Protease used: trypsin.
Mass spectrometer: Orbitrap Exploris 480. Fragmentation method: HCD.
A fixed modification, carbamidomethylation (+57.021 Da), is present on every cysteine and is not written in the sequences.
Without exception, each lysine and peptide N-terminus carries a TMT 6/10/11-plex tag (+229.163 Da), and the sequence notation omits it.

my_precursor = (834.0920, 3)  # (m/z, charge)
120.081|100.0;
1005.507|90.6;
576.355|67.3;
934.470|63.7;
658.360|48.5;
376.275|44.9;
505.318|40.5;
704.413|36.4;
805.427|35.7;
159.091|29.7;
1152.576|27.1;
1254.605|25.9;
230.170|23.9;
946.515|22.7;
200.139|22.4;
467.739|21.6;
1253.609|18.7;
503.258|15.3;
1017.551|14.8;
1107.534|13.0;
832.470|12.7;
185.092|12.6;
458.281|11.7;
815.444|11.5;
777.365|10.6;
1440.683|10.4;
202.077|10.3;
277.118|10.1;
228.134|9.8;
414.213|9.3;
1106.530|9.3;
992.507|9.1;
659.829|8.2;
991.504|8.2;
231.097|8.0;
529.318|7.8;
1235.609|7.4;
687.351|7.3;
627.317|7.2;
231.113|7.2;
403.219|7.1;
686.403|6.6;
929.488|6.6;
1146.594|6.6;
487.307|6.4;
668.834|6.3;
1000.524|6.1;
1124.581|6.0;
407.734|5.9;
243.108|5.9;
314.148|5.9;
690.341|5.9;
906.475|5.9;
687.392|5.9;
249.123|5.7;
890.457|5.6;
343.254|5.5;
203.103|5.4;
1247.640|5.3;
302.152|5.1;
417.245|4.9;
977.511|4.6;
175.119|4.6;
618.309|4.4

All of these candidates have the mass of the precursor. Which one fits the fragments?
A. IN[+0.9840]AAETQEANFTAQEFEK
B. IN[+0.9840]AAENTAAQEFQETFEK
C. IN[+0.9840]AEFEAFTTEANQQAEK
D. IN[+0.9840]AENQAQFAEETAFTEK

C fits best.

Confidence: almost certain
Assignments: 120.081 is imm(F), 1005.507 is b_7, 576.355 is y_3, 934.470 is b_6, 658.360 is b_4, 376.275 is y_1, 505.318 is y_2, 704.413 is y_4, 805.427 is b_5, 1152.576 is b_8, 230.170 is tag ion, 946.515 is y_6, 1017.551 is y_7, 832.470 is y_5, 185.092 is int(TT-18), 458.281 is b_2, 815.444 is y_5-17, 277.118 is int(EF), 231.097 is int(TE), 529.318 is b_3, 1235.609 is b_9-18, 231.113 is int(FT-18), 686.403 is y_4-18, 929.488 is y_6-17, 1146.594 is y_8, 487.307 is y_2-18, 1000.524 is y_7-17, 1124.581 is a_8, 407.734 is y_5-18(2+), 243.108 is int(NQ), 906.475 is a_6, 687.392 is y_4-17, 249.123 is int(FT), 343.254 is b_1, 203.103 is int(TT), 1247.640 is y_9, 977.511 is a_7